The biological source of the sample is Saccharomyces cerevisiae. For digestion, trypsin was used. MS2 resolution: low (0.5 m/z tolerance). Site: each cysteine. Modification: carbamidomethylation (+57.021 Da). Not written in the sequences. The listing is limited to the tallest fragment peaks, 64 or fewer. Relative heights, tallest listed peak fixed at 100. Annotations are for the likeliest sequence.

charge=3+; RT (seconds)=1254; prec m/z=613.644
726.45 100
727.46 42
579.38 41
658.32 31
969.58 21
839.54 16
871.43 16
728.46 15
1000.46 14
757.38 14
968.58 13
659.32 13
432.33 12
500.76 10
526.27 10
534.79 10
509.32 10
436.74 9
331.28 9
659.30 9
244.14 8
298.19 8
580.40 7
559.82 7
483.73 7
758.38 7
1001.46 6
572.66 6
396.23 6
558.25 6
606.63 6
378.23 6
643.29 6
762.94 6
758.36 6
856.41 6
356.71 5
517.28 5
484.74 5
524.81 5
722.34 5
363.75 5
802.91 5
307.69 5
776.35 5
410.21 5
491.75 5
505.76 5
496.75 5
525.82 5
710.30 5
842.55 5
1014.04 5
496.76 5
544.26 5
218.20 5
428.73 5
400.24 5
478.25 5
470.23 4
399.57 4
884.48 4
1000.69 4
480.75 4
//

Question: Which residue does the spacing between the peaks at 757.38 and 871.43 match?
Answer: Difference 114.05, in line with asparagine (N) (residue mass 114.04).

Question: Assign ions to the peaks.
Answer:
  218.20 y2
  331.28 y3
  432.33 y4
  579.38 y5
  726.45 y6
  363.75 y6++
  839.54 y7
  968.58 y8
  884.48 y15++
  544.26 b5
  658.32 b6
  757.38 b7
  871.43 b8
  1000.46 b9
  500.76 b9++
  526.27 b5-H2O
  580.40 y5 M+1
  659.30 b6 M+1
  727.46 y6 M+1
  758.36 b7 M+1

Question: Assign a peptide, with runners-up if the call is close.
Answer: AKNDDNVNEIFFTLAK (near certain, 99%)